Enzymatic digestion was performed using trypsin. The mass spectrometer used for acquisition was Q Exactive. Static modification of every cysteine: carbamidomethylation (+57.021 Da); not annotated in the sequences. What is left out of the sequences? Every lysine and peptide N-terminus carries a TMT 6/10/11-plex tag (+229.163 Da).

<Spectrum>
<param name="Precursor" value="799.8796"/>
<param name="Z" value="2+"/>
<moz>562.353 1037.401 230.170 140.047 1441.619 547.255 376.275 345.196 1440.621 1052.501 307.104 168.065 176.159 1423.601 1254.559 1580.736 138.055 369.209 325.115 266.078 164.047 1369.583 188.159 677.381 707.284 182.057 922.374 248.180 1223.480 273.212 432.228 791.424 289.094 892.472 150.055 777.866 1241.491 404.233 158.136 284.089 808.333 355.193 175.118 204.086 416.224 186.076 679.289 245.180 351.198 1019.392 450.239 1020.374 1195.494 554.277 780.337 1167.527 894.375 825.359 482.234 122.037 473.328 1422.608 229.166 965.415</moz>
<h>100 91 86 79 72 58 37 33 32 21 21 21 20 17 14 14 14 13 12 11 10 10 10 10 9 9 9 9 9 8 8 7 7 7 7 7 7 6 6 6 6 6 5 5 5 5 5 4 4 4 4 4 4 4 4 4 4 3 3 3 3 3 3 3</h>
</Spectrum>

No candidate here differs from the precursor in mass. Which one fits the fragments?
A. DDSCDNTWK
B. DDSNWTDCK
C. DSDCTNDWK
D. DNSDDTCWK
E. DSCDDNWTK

Choose C, DSDCTNDWK. How many b and y ions match? 10 for A, 6 for B, 16 for C, 6 for D and 8 for E.

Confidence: secure, 99%
Interpreted peaks:
y1 +K	376.275
y2 +W	562.353
y3 +D	677.381
y4 +N	791.424
y5 +T	892.472
y6 +C	1052.501
y7 +D	1167.527
y8 +S	1254.559
b1 +D	345.196
b2 +S	432.228
b3 +D	547.255
b4 +C	707.284
b5 +T	808.333
b6 +N	922.374
b7 +D	1037.401
b8 +W	1223.480
b7-H2O	1019.392
b7-NH3	1020.374
a2	404.233
a4	679.289
a5	780.337
a6	894.375
intact tag	230.170